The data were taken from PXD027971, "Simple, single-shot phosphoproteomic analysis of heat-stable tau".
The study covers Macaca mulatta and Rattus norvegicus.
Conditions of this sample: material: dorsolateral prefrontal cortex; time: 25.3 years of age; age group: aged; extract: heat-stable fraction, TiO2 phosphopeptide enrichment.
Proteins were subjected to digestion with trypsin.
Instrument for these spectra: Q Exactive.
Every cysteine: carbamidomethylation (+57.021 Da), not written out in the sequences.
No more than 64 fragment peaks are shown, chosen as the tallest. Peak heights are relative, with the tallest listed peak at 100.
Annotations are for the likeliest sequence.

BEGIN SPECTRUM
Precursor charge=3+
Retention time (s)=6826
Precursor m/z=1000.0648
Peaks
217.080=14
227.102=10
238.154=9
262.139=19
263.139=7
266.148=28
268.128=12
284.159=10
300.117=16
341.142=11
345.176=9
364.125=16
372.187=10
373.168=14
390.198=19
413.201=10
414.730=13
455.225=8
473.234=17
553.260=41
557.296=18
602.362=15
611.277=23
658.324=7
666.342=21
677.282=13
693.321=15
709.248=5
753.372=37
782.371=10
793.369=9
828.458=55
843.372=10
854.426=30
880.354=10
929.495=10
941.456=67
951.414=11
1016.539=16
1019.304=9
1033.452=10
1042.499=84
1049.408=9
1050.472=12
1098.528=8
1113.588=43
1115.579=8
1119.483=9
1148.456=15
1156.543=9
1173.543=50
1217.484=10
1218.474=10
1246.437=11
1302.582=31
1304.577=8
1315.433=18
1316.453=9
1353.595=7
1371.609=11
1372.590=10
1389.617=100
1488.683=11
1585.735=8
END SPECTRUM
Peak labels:
- 217.080: b2
- 262.139: y2
- 266.148: int PVS-H2O
- 268.128: y4-H2O++
- 284.159: int PVS
- 341.142: int PDQ
- 345.176: b3
- 364.125: int VS(ph)P
- 372.187: y3-H2O
- 373.168: y3-NH3
- 390.198: y3
- 413.201: int PVSE
- 455.225: b4-H2O
- 473.234: b4
- 553.260: y4
- 666.342: y5
- 709.248: b6-H3PO4
- 753.372: y6
- 793.369: y14++
- 854.426: y7
- 941.456: y8
- 1019.304: b8
- 1042.499: y9
- 1148.456: b10-H3PO4
- 1173.543: y10
- 1246.437: b10
- 1302.582: y11
- 1371.609: y12-H2O
- 1372.590: y12-NH3
- 1389.617: y12
- 1488.683: y13
- 1585.735: y14
Leading candidate: SEKQS(ph)S(ph)PDQVS(ph)PVSEMTSTSLYQDK
Certainty: confident, 98%
PTMs: phosphorylation on S5, phosphorylation on S6 and phosphorylation on S11
Elemental formula: C114H187N30O56P3S
Calculated monoisotopic mass: 2997.1641 Da
Matched intensity: 63%
Backbone bonds with an ion: 18 of 24
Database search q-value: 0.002
Neutral mass: 2997.173 Da